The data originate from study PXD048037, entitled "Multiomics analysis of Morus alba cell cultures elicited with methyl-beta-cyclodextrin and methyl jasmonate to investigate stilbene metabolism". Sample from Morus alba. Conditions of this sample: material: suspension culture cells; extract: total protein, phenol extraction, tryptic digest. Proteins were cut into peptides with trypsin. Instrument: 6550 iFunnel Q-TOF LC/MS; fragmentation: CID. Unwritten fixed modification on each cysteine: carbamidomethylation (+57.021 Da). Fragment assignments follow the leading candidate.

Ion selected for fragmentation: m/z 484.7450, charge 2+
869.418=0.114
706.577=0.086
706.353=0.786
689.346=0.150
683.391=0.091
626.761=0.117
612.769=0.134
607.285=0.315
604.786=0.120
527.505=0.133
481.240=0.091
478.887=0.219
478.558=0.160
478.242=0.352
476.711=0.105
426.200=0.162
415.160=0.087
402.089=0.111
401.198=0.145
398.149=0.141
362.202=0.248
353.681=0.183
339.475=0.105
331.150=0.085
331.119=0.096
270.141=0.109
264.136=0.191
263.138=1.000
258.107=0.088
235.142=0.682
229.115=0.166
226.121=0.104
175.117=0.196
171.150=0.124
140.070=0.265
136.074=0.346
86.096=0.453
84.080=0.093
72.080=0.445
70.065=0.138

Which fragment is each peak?
175.117: y1 +R
478.242: y4 +TMA
607.285: y5 +E
706.353: y6 +V
353.681: y6++
869.418: y7 +Y
263.138: b2 +VY
362.202: b3 +V
235.142: a2
229.115: int VE
72.080: imm. V
136.074: imm. Y

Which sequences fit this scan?
VYVETMAR
Reliability: high, 99%
Could also be: -

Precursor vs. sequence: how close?
Calculated m/z: 484.7471; error: -4.4 ppm.

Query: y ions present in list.
y1, y4, y5, y6 and y7.

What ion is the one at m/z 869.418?
It is y7 at m/z 869.418: the last 7 residues (YVETMAR), charge 1+.

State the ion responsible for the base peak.
Ion b2 is the peak at m/z 263.138: the first 2 residues (VY), charge 1+.